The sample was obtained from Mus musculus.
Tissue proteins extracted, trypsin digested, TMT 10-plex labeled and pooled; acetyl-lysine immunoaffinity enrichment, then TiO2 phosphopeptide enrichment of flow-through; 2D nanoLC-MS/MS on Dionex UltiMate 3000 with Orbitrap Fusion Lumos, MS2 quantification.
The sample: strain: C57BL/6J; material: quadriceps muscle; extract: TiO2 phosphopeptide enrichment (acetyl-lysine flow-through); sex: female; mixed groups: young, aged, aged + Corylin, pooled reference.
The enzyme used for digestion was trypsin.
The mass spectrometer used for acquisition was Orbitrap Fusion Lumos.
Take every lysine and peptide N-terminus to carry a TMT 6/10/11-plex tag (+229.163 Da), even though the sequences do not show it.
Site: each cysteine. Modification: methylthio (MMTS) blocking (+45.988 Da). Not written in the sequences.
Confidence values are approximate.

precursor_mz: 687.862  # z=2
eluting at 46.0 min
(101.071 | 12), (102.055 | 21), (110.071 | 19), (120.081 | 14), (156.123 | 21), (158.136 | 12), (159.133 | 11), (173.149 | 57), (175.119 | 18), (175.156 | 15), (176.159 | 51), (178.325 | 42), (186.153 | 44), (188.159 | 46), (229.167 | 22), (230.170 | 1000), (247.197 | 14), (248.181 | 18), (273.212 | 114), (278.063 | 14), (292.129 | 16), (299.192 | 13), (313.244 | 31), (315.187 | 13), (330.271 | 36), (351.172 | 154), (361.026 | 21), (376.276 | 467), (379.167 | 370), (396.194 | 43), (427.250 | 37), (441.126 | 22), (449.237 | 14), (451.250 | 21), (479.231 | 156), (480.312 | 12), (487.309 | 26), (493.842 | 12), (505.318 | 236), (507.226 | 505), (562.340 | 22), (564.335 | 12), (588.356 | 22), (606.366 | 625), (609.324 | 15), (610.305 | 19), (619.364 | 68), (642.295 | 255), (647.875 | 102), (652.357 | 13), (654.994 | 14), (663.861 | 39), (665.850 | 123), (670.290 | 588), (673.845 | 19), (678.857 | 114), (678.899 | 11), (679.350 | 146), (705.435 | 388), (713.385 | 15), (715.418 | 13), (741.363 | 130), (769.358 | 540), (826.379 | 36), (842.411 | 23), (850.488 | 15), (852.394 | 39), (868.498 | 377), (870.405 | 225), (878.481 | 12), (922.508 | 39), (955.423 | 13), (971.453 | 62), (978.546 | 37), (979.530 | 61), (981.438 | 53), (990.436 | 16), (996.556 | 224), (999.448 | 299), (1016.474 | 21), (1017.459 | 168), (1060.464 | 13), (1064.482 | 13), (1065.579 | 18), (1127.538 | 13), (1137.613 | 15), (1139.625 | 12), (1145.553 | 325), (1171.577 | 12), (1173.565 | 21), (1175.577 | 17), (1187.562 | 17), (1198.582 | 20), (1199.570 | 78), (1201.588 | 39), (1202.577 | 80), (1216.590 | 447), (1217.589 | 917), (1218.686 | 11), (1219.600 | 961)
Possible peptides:
- CQYVTEK	0.99
Modified residues: only the fixed ones
Elemental formula: C54[13C]8H101N11[15N]2O17S2
Calculated monoisotopic mass: 1373.7089 Da
Matched intensity: 61%
Cleavages seen: 6 of 6
Observed mass: 1373.709 Da
Ions assigned: [(101.07, "imm(Q)"), (102.06, "imm(E)"), (230.17, "cleaved tag"), (292.13, "int(QY)"), (351.17, "a1"), (376.28, "y1"), (379.17, "b1"), (479.23, "a2"), (487.31, "y2-H2O"), (505.32, "y2"), (507.23, "b2"), (588.36, "y3-H2O"), (606.37, "y3"), (642.30, "a3"), (670.29, "b3"), (678.86, "precursor-H2O++"), (679.35, "precursor-NH3++"), (705.44, "y4"), (741.36, "a4"), (769.36, "b4"), (842.41, "a5"), (850.49, "y5-H2O"), (852.39, "b5-H2O"), (868.50, "y5"), (870.41, "b5"), (971.45, "a6"), (978.55, "y6-H2O"), (979.53, "y6-NH3"), (981.44, "b6-H2O"), (996.56, "y6"), (999.45, "b6")]